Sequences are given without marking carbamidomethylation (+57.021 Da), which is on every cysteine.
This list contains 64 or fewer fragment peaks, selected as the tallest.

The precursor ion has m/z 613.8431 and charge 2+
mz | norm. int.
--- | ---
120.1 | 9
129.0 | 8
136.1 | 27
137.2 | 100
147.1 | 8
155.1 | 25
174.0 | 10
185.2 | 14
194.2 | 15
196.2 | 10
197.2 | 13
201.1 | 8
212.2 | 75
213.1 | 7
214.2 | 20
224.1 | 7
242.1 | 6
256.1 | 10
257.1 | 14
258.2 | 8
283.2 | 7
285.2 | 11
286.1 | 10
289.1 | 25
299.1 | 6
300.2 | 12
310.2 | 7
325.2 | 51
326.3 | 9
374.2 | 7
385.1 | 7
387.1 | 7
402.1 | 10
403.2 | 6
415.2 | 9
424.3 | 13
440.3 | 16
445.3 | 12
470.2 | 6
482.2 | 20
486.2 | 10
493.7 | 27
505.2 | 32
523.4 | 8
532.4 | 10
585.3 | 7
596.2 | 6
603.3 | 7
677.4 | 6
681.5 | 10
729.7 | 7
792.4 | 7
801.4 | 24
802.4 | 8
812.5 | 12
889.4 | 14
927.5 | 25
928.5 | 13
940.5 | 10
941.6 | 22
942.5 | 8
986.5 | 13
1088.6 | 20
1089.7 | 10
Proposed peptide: YK(+8)DMGTVVLGK(+8), probability 0.99
Error: +0.4 ppm | Matched intensity: 42% | Observed mass: 1225.672 Da
Interpreted peaks:
m/z 137.2: y1-H2O
m/z 155.1: y1
m/z 194.2: y2-H2O
m/z 212.2: y2
m/z 283.2: b2-NH3
m/z 300.2: b2
m/z 325.2: y3
m/z 387.1: a3
m/z 415.2: b3
m/z 424.3: y4
m/z 523.4: y5
m/z 532.4: y10++
m/z 585.3: b5-H2O
m/z 603.3: b5
m/z 681.5: y7
m/z 812.5: y8
m/z 927.5: y9
m/z 928.5: y9 isotope

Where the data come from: The biological material was derived from Homo sapiens. The mass spectrometer was Orbitrap Fusion. Fragments were measured at unit resolution, so match them within 0.5 m/z.